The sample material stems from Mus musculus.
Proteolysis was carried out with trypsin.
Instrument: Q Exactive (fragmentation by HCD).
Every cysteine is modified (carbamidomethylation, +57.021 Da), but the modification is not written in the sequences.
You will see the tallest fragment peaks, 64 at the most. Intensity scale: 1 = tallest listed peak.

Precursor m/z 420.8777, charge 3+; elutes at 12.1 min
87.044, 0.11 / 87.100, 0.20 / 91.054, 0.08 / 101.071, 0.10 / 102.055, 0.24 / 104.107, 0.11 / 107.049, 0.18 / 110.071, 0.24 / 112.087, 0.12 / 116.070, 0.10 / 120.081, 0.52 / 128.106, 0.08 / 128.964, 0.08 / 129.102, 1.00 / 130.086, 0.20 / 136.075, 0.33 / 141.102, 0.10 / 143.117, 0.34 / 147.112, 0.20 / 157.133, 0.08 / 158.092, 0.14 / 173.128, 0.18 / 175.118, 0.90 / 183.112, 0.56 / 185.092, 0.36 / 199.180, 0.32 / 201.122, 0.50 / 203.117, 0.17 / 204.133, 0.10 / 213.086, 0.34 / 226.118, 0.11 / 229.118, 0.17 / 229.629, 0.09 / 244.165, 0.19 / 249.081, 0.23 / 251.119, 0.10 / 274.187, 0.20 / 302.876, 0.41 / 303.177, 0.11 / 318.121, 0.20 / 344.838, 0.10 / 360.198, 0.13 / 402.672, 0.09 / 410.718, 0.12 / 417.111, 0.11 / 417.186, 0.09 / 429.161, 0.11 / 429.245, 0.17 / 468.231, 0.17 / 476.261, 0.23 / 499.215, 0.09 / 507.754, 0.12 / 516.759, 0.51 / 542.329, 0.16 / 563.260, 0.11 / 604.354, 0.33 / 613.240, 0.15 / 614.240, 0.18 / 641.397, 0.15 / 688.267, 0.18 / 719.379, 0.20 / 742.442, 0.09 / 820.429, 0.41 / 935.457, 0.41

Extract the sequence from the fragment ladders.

The 3+ precursor ion, m/z 420.8777, has neutral mass 1259.611 Da.

y series | from C-terminus | start H2O + H+ (19.018):
y1 175.118: +156.100 = R
y2 274.187: +99.069 = V
y? 476.261: +202.074 = maybe A + M, or D + S; order not shown
y? 604.354: +128.093 = K
y? 719.379: +115.025 = D
y? 820.429: +101.050 = T
y? 935.457: +115.028 = D
Step from the last y ion to MH+: 325.16 = a gap that this step does not resolve

These singly charged ions give only part of the sequence: <gap 325.16>DTDK<gap 202.074>VR.

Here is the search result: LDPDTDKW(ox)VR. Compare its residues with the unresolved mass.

- LDP: calculated 325.164, observed 325.16
- W(ox): calculated 202.074, observed 202.074
Peptide mass: 1259.615 Da (calculated).

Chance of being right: 0.90
Peak annotations:
175.118,y1
274.187,y2
476.261,y3
604.354,y4
719.379,y5
360.198,y5 2+
820.429,y6
410.718,y6 2+
935.457,y7
468.231,y7 2+
516.759,y8 2+
344.838,y8 3+
229.118,b2
158.092,y1-NH3
507.754,y8-H2O 2+
201.122,a2
429.161,int DPDT
112.087,Imm-R-NH3